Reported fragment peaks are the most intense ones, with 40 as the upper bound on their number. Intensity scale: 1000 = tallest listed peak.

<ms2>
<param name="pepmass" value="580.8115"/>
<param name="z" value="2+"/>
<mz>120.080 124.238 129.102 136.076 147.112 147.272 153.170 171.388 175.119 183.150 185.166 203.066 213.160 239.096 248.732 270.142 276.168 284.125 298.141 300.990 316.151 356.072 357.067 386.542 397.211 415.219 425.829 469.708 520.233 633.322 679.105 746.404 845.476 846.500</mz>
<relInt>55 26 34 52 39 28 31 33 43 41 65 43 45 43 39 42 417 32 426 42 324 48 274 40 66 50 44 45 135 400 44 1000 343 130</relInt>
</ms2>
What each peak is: [(175.119, "y1"), (276.168, "y2"), (520.233, "y4"), (633.322, "y5"), (746.404, "y6"), (845.476, "y7"), (203.066, "b2"), (316.151, "b3"), (415.219, "b4"), (298.141, "b3-H2O"), (397.211, "b4-H2O"), (185.166, "int(LV-CO)"), (213.160, "int(LV)")]
Best candidate: DSLVLLEDTR (firm, 99%)
Mods: none | Molecular formula: C49H85N13O19 | Precursor error: -0.0 ppm | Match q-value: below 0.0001 | Source protein: Protein lava lamp-like (LOC113508037, A0A7E5X0V2) | Protein positions: 247-256 | Measured neutral mass: 1159.608 Da

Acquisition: The study's record names Spodoptera frugiperda and Trichoplusia ni. The peptides come from proteins digested with trypsin. Where isotope peaks gave a fragment's charge, it was converted to its singly charged m/z.